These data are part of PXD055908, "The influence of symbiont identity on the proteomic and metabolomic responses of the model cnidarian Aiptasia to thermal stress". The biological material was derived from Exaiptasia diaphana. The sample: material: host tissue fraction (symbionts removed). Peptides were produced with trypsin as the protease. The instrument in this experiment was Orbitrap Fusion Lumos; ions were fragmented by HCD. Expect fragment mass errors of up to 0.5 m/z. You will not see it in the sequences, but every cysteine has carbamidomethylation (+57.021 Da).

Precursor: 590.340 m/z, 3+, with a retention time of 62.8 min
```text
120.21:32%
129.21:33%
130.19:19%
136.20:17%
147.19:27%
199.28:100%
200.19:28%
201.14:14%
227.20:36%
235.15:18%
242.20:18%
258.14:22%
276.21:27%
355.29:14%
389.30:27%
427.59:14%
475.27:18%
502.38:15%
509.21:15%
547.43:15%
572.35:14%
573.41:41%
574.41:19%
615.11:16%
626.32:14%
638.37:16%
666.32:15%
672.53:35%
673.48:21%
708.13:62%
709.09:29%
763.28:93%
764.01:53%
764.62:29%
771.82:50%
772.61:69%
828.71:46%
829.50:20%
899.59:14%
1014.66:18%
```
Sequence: ILQADDVDKVVAIIEK (prob. 99%)
PTMs: none; Monoisotopic mass: 1767.9982 Da; Cleavages seen: 11 of 15; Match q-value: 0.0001; Protein: Proteasome subunit alpha type (A0A913X259); Position in protein: 222-237
Annotation: 129.21 y1-H2O | 147.19 y1 | 199.28 a2 | 227.20 b2 | 258.14 y2-H2O | 276.21 y2 | 355.29 b3 | 389.30 y3 | 502.38 y4 | 573.41 y5 | 574.41 y5 M+1 | 615.11 y11^2 | 638.37 b6-H2O | 672.53 y6 or y12^2 | 708.13 y13^2 | 771.82 y14^2 | 828.71 y15^2 | 899.59 y8 | 1014.66 y9